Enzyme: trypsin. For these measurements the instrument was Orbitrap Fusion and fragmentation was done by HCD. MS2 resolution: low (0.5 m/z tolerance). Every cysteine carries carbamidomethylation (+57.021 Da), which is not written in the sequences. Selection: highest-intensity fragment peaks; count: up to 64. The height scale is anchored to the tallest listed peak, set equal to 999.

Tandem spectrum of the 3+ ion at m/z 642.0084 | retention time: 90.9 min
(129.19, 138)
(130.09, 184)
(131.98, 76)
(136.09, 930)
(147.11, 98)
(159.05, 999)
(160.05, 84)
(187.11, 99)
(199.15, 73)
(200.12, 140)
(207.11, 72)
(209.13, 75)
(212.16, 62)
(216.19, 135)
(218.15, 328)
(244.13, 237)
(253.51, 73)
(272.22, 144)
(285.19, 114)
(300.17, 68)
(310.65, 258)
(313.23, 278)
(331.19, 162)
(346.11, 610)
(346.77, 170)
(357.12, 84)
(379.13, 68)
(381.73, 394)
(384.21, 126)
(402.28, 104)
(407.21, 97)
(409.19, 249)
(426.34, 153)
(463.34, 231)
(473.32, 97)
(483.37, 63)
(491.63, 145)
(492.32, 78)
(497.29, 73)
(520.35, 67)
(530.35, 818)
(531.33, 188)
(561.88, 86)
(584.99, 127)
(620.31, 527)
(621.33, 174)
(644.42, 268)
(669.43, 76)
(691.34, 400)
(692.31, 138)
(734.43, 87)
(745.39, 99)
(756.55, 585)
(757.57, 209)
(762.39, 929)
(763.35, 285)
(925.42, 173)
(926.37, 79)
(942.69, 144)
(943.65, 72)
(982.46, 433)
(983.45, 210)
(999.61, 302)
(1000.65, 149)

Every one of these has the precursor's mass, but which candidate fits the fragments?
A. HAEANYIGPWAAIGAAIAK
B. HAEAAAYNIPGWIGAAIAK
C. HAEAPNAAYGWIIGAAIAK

C, peptide HAEAPNAAYGWIIGAAIAK.

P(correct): 0.99
Ions assigned: 147.11 y1, 218.15 y2, 331.19 y3, 402.28 y4, 473.32 y5, 530.35 y6, 756.55 y8, 942.69 y9, 999.61 y10, 209.13 b2, 409.19 b4, 253.51 b5^2, 620.31 b6, 310.65 b6^2, 691.34 b7, 346.11 b7^2, 762.39 b8, 381.73 b8^2, 925.42 b9, 463.34 b9^2, 982.46 b10, 584.99 b11^2, 130.09 y1-NH3, 200.12 y2-H2O, 313.23 y3-H2O, 745.39 b8-NH3, 136.09 immonium Y, 159.05 immonium W, 531.33 y6 isotope, 621.33 b6 isotope, 692.31 b7 isotope, 757.57 y8 isotope, 763.35 b8 isotope, 926.37 b9 isotope, 943.65 y9 isotope, 983.45 b10 isotope, 1000.65 y10 isotope